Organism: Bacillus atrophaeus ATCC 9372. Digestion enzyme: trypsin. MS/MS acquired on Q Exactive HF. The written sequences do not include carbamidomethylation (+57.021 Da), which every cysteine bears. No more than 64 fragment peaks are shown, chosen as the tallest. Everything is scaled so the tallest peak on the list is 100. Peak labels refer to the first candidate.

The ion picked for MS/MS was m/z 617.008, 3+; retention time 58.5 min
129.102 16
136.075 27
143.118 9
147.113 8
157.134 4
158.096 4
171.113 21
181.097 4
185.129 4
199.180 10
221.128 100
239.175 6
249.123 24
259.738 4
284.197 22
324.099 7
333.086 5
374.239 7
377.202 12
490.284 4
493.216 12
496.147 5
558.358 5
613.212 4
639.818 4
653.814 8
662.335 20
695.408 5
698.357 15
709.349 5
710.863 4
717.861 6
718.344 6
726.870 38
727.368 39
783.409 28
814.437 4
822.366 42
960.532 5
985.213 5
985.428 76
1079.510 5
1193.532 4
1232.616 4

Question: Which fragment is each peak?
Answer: y1 +K at 147.113, y3 +NL at 374.239, y5 +AL at 558.358, y6 +H at 695.408, y9 +GHA at 960.532, y13^2 at 698.357, y14^2 +G at 726.870, y15^2 +I at 783.409, b2 +VA at 171.113, b3 +I at 284.197, y1-H2O at 129.102, y14-H2O^2 at 717.861, a2 at 143.118, imm(Y) at 136.075, y14^2+i at 727.368

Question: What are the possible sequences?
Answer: VAIIGYGSQGHAHALNLK
Confidence in the match: 99%
Looks chimeric with: TFYCGDITEK, charge 2, m/z 617.28; its peaks: b2 at 249.123, y3 at 377.202, y4 at 490.284, y6 at 662.335, y7 at 822.366, y8 at 985.428